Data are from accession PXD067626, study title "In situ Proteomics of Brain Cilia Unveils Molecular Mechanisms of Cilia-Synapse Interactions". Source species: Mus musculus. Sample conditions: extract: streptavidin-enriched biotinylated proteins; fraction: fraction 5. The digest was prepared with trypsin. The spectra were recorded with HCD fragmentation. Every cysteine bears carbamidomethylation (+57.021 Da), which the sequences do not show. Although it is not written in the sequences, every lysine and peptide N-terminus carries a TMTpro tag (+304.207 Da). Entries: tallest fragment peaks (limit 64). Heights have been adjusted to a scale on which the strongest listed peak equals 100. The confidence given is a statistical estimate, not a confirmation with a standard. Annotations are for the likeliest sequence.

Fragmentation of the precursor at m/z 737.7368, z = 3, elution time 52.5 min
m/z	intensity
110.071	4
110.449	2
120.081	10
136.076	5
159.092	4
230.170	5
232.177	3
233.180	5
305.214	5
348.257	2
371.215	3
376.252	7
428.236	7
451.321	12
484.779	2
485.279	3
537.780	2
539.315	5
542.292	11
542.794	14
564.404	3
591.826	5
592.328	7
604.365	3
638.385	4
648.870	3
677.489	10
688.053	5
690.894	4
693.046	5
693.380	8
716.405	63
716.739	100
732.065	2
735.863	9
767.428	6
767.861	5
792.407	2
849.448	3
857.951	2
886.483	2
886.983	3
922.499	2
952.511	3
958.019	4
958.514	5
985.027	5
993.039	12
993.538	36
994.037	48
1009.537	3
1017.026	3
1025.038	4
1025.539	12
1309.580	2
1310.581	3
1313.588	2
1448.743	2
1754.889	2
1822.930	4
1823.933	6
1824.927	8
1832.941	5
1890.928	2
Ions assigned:
136.076  immonium Y
305.214  whole tag
348.257  a1
376.252  b1
451.321  y1
539.315  b2
564.404  y2
638.385  b3
677.489  y3
716.405  parent-CH4SO³⁺
716.739  parent-CH4SO³⁺ 13C
732.065  parent-NH3³⁺
767.428  b4
952.511  b6
Leading candidate: AYVEANQM[Oxidation]LGDLIK, carrying a sodium ion in place of a proton (+21.982 Da) at an undetermined site
Certainty: low
Other contenders: none
Measured neutral mass: 2210.189 Da